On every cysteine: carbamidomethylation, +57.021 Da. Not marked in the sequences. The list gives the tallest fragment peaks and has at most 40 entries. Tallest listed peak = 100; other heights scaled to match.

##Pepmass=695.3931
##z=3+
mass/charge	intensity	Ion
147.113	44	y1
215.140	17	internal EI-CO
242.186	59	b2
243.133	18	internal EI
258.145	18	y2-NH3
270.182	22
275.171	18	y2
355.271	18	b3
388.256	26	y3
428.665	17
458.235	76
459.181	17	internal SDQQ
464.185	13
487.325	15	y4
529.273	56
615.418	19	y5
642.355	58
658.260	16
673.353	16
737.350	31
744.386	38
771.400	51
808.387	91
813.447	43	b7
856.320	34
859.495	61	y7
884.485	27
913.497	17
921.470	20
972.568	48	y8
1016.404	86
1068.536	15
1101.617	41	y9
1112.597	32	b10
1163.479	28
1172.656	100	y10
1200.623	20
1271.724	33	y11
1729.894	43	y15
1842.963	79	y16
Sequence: LKLSDQQVAEIEDKVLQK (very strong, 99%)
Precursor mass error: +2.4 ppm | Matched intensity: 51% | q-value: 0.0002 | Source protein: Translation initiation factor 2 subunit alpha (eIf-2a, A0A060HM31) | Residues: 116-133 | Organism: Nitrososphaera viennensis | Observed mass: 2083.157 Da | Order not shown by the fragments: L1-K2, S4-Q7, E12-D13

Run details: Sample organism: Nitrososphaera viennensis EN76. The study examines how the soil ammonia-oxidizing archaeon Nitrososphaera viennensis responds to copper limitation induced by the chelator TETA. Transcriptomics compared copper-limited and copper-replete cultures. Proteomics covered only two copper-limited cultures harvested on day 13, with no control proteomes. Experimental condition: strain: EN76; material: cells; treatment: copper limitation (TETA chelator); time: 13 days; extract: TRIzol protein extract. Proteins were digested with trypsin. Spectrometer: Q Exactive Plus. The peak lists were processed by MaxQuant, which moves fragments of known charge to their 1+ m/z.